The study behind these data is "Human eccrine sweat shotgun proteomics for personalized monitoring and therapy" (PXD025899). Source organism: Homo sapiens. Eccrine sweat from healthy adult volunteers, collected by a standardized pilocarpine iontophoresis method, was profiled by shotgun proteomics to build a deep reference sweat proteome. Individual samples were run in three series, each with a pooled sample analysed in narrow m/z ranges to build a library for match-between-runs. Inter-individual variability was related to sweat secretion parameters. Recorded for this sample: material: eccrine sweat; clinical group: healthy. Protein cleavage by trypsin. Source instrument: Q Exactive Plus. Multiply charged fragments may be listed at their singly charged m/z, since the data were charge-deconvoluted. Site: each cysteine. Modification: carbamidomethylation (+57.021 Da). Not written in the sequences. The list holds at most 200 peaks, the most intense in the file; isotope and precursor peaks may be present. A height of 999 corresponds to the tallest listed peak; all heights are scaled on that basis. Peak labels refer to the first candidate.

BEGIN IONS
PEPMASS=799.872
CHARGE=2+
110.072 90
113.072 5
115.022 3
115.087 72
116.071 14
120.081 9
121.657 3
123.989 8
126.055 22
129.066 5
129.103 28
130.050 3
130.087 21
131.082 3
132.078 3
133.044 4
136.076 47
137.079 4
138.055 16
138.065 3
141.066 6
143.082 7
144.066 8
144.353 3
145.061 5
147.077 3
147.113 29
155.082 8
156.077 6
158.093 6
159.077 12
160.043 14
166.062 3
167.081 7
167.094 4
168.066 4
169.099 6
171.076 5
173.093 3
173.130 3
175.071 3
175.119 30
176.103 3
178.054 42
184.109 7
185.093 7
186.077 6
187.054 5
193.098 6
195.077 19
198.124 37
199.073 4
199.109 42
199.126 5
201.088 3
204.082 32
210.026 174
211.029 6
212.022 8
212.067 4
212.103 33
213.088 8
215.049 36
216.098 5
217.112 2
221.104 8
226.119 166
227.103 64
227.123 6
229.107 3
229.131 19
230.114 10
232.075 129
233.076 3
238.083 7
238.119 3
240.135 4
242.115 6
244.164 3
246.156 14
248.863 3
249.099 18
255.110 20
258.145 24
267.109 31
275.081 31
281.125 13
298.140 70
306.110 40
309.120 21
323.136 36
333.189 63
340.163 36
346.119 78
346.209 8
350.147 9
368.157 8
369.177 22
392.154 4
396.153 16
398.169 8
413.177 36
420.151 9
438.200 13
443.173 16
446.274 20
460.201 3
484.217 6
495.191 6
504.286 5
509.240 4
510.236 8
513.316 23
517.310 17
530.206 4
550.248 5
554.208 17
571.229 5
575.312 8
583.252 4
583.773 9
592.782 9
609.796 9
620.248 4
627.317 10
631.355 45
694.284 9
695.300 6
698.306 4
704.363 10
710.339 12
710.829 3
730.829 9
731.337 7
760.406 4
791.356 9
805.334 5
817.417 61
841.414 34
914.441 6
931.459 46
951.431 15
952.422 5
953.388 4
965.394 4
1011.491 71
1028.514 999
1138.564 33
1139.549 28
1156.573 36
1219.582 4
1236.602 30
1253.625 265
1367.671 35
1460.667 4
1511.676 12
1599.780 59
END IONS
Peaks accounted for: y1 (175.119) | y2 (246.156) | y3 (333.189) | y4 (446.274) | y5 (517.310) | y6 (631.355) | y8 (817.417) | y9 (931.459) | y10 (1028.514) | y11 (1156.573) | y12 (1253.625) | y12++ (627.317) | y13 (1367.671) | b2 (232.075) | b3 (346.119) | b4 (443.173) | b5 (571.229) | y1-NH3 (158.093) | y2-NH3 (229.131) | y9-NH3 (914.441) | y10-NH3 (1011.491) | y11-H2O (1138.564) | y11-NH3 (1139.549) | y12-NH3 (1236.602) | b5-NH3 (554.208) | a2 (204.082) | parent-NH3++ (791.356) | internal-SA-CO (131.082) | internal-SA-H2O (141.066) | internal-SA (159.077) | internal-NP-CO (184.109) | internal-PQ-CO (198.124) | internal-NP (212.103) | internal-PQ (226.119) | internal-CN (275.081) | internal-NPQ (340.163) | internal-PNGE (398.169) | internal-PNGENA (583.252) | imm C(cam) (133.044) | internal-PQ-CO 13C (199.126) | internal-PQ 13C (227.123)
First choice: ACNPQPNGENAISAR
Confidence: almost certain
Competing matches: nothing close
Explained intensity: 60%
Cleavages seen: 12 of 14
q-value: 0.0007
Protein match: Putative phospholipase B-like 2 (PLBD2, Q8NHP8)
Species: Homo sapiens
Measured neutral mass: 1597.729 Da